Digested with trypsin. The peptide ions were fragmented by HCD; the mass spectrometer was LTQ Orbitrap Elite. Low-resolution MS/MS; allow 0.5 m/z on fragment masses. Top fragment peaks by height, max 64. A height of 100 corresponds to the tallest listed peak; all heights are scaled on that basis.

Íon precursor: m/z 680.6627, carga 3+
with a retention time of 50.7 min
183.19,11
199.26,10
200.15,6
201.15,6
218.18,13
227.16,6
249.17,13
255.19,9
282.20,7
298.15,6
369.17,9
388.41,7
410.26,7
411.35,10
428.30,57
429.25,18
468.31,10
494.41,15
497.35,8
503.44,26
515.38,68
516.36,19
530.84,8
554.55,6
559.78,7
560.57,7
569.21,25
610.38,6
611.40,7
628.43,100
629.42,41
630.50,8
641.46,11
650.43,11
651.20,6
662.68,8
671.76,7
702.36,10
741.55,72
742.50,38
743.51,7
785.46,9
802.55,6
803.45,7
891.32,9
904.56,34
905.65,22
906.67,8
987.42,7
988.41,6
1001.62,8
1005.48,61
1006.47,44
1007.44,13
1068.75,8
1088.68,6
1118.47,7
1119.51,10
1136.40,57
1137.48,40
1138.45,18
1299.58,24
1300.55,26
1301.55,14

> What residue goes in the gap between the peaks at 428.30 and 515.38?
With a residue mass of 87.03, serine (S) matches the gap of 87.08.

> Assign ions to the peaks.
{"y2 +AK": 218.18, "y4 +PL": 428.30, "y5 +S": 515.38, "y6 +L": 628.43, "y7 +L": 741.55, "y8 +Y": 904.56, "b4": 468.31, "b5 +T": 569.21, "b7 +SF": 803.45, "b9 +SD": 1005.48, "b9++": 503.44, "b10 +M": 1136.40, "b11 +Y": 1299.58, "b11++": 650.43, "y2-NH3": 201.15, "y4-H2O": 410.26, "y4-NH3": 411.35, "y5-H2O": 497.35, "y6-NH3": 611.40, "b9-H2O": 987.42, "b9-H2O++": 494.41, "b10-H2O": 1118.47, "b10-H2O++": 559.78, "b11-H2O++": 641.46, "y4 M+1": 429.25, "y5 M+1": 516.36, "y6 M+1": 629.42, "y7 M+1": 742.50, "y8 M+1": 905.65, "b9 M+1": 1006.47, "b10 M+1": 1137.48}

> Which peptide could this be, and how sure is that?
NTDHTSFSDMYLLSPLAK
Match probability: 0.99
Other contenders: nothing close

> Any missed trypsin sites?
Count: 0.

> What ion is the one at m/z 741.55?
The signal at m/z 741.55 corresponds to y7, namely the last 7 residues (LLSPLAK), charge 1+.

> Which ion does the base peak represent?
The peak at m/z 628.43 comes from y6, that is, the last 6 residues (LSPLAK), charge 1+.